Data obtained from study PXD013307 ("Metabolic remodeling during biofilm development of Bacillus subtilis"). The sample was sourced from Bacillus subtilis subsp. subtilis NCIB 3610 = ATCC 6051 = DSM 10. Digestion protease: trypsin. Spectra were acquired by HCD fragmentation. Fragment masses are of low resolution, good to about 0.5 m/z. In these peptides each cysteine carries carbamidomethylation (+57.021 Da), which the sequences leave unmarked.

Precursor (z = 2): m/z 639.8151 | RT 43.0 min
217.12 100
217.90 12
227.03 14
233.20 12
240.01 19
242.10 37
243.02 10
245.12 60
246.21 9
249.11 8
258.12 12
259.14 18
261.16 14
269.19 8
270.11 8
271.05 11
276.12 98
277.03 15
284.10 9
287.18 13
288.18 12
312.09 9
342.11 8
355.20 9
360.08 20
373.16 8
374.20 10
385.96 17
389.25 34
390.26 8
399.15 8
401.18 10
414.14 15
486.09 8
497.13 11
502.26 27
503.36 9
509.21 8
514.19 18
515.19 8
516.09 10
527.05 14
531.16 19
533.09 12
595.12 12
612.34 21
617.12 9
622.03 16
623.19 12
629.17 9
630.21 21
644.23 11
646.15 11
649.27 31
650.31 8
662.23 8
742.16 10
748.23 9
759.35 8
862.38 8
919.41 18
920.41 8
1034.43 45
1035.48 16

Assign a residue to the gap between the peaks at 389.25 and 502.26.
Here the gap is 113.01, a match for leucine or isoleucine (L/I) with its residue mass of 113.08.

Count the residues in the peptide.
11 amino acid residues.

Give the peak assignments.
276.12 (y2 +KE), 389.25 (y3 +L), 502.26 (y4 +L), 649.27 (y5 +F), 919.41 (y8 +GNV), 1034.43 (y9 +D), 245.12 (b2 +DE), 360.08 (b3 +D), 531.16 (b5 +GN), 630.21 (b6 +V), 258.12 (y2-18), 259.14 (y2-17), 227.03 (b2-18), 342.11 (b3-18), 399.15 (b4-18), 759.35 (b7-18), 217.12 (a2), 862.38 (y7 or a8), 390.26 (y3 13C), 503.36 (y4 13C), 650.31 (y5 13C), 920.41 (y8 13C), 1035.48 (y9 13C)

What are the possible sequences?
  DEDGNVFLLKE | 99%

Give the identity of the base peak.
The identity of the m/z 217.12 peak is a2: the first 2 residues (DE), charge 1+, minus CO.

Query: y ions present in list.
y2, y3, y4, y5, y8 and y9.

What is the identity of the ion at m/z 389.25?
m/z 389.25 is identified as y3, representing the last 3 residues (LKE), charge 1+.